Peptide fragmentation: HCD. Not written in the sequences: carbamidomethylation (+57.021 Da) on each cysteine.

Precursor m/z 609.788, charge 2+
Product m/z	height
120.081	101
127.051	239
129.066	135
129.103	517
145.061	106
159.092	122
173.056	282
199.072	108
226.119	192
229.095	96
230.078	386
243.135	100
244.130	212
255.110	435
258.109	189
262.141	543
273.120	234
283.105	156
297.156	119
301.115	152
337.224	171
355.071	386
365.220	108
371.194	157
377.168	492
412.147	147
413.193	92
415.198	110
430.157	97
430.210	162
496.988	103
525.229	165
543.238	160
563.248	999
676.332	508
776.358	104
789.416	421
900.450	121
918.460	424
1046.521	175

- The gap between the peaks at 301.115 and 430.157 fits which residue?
  Taking the difference yields 129.042, in agreement with glutamate (E), residue mass 129.043.

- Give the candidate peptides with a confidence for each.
  GDGAELIWDKD 0.99

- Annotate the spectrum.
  {"129.066": "internal GA", "145.061": "a2", "159.092": "W immonium", "173.056": "b2", "230.078": "b3", "243.135": "internal EL", "244.130": "y2-18", "258.109": "internal GAE", "262.141": "y2", "273.120": "a4", "283.105": "b4-18", "301.115": "b4", "371.194": "internal GAEL", "377.168": "y3", "412.147": "b5-18", "415.198": "internal IWD", "430.157": "b5", "430.210": "internal WDK", "525.229": "b6-18", "543.238": "b6", "563.248": "y4", "676.332": "y5", "789.416": "y6", "900.450": "y7-18", "918.460": "y7", "1046.521": "y9"}

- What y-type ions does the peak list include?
  y2, y3, y4, y5, y6, y7 and y9.